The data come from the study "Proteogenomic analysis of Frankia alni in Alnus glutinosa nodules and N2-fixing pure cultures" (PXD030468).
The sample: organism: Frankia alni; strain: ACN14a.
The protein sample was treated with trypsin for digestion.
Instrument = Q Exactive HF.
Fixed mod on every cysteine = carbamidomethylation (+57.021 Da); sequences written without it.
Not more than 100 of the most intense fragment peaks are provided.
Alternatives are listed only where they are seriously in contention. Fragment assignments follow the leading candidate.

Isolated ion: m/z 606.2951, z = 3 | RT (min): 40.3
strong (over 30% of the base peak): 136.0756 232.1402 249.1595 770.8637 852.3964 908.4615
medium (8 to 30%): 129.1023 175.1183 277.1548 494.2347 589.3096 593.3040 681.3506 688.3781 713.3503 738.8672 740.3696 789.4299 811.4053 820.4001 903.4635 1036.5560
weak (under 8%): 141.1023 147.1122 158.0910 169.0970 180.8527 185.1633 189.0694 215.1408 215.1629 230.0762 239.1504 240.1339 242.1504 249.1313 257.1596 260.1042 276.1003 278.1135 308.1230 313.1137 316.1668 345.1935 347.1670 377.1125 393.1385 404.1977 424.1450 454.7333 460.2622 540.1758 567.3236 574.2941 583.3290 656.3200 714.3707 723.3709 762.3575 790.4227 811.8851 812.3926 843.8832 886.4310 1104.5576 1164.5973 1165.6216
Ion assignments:
ion	m/z
y1	175.1183
y2	232.1402
y3	347.1670
y4	494.2347
y5	593.3040
y6	740.3696
y7	811.4053
y8	908.4615
y8++	454.7333
y9	1036.5560
y12++	713.3503
y13++	770.8637
y14++	852.3964
b2	277.1548
y1-NH3	158.0910
y10-NH3++	574.2941
y12-CH4SO++	681.3506
y13-CH4SO++	738.8672
y13-NH3++	762.3575
y14-CH4SO++	820.4001
y14-NH3++	843.8832
a2	249.1595
int(PA-CO)	141.1023
int(PA)	169.0970
int(DN)	230.0762
int(QK)	257.1596
int(M(ox)Q)	276.1003
int(PAF)	316.1668
int(DNM(ox))	377.1125
int(YDN)	393.1385
int(M(ox)QK)	404.1977
int(YDNM(ox))	540.1758
imm. Y	136.0756
Top hit: IYDNM(ox)QKPAFVFDGR 99%
Modified residues: oxidation on M5; Formula: C82H121N21O24S; Monoisotopic mass: 1815.8614 Da; Precursor error: +1.1 ppm; Explained intensity: 79%; Cleavages seen: 12 of 14; Neutral mass: 1815.863 Da